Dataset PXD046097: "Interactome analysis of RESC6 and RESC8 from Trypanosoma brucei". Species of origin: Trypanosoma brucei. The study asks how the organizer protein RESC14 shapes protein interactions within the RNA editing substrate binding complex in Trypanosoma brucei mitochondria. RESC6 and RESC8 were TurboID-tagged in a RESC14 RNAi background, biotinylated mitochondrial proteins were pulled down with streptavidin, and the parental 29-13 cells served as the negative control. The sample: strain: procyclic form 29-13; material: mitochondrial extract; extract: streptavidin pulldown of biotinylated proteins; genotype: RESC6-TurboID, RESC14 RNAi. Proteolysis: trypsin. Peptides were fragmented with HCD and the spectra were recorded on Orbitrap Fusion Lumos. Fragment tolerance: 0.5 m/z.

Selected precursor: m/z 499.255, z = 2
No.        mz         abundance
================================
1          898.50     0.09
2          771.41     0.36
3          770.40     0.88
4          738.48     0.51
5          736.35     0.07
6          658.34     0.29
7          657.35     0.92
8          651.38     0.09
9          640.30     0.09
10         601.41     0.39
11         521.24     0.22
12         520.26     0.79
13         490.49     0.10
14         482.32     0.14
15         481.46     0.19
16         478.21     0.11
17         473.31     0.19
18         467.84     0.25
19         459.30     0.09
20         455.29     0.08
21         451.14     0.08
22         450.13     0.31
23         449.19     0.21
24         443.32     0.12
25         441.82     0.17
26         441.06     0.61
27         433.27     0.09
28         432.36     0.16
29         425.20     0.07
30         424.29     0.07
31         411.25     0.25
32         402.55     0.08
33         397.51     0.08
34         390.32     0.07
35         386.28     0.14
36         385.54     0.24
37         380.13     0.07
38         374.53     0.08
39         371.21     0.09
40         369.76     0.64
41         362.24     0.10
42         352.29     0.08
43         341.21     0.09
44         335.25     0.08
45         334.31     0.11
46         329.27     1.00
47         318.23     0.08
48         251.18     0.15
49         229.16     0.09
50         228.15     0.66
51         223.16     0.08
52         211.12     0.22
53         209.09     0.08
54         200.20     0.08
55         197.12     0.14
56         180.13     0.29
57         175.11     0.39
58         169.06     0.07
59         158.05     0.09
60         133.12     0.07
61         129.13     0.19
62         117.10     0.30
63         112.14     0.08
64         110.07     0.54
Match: VQLHANC[Carbamidomethyl]R
Assignment confidence: near certain
Modifications: carbamidomethylation on C7
Elemental formula: C40H68N16O12S
Monoisotopic mass: 996.4923 Da
Intensity explained: 51%
Cleavages seen: 6 of 7
Organism: Trypanosoma brucei
Measured neutral mass: 996.495 Da
Order not fixed by the main ion series: N6-C7
Assigned peaks:
y1 175.11
y3 449.19
y4 520.26
y5 657.35
y5^2 329.27
y6 770.40
y7 898.50
y7^2 450.13
b2 228.15
b3 341.21
b4 478.21
y5-NH3 640.30
b2-NH3 211.12
a2 200.20
prec-H2O^2 490.49
imm. H 110.07
y4 M+1 521.24
y5 M+1 658.34
y6 M+1 771.41